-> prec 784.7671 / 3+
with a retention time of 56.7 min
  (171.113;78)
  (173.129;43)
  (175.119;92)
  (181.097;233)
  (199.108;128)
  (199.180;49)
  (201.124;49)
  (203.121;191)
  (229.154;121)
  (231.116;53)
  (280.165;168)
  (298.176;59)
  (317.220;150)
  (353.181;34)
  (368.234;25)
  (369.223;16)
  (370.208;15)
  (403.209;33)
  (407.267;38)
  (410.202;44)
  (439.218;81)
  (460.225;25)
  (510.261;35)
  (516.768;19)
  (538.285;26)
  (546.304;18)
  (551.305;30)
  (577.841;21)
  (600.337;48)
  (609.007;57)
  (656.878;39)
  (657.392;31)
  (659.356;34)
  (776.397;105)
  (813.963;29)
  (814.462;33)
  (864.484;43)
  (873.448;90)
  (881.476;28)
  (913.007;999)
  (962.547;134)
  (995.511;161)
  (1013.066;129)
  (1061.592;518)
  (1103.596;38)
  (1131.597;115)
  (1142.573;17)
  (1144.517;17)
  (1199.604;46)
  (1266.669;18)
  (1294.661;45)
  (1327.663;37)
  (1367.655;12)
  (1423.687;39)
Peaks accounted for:
| m/z | ion |
|---|---|
| 913.007 | y17 2+ |
| 1061.592 | y20 2+ |
| 181.097 | PT-H2O internal |
| 203.121 | a2 |
| 280.165 | PTV-H2O internal |
| 962.547 | y18 2+ |
| 1013.066 | y19 2+ |
| 199.108 | PT internal |
| 175.119 | y1 |
| 171.113 | PT-CO internal |
| 298.176 | PTV internal |
| 231.116 | b2 |
| 201.124 | TV internal |
| 173.129 | TV-CO internal |
| 864.484 | y16 2+ |
| 656.878 | y12 2+ |
| 353.181 | TGPP internal |
| 814.462 | y15 2+ isotope |
| 813.963 | y15 2+ |
| 368.234 | y6 2+ |
| 577.841 | y10 2+ |
Putative IDs: {"VMPTVPTSQVTGPPPQPPPIRR": "90%"}
Formula: C105H174N30O29S
Calculated mass: 2351.2784 Da
Precursor mass error: +0.5 ppm
Backbone bonds with an ion: 10 of 21
Protein match: AT-rich interactive domain-containing protein 1B (Arid1b, E9Q4N7)
Protein positions: 1640-1661
Probable second peptide in the scan: RFQIMNEIVYEK, charge 2, m/z 785.41; its peaks: y3 439.218, y4 538.285, b9 1131.597, b10 1294.661

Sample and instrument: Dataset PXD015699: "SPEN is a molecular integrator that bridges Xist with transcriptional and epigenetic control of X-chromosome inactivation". Species sampled: Mus musculus. Experimental condition: material: nuclear extract; extract: GFP-trap immunoprecipitate. Proteolytic enzyme: trypsin. Peptides were fragmented with HCD and the spectra were recorded on Q Exactive HF-X.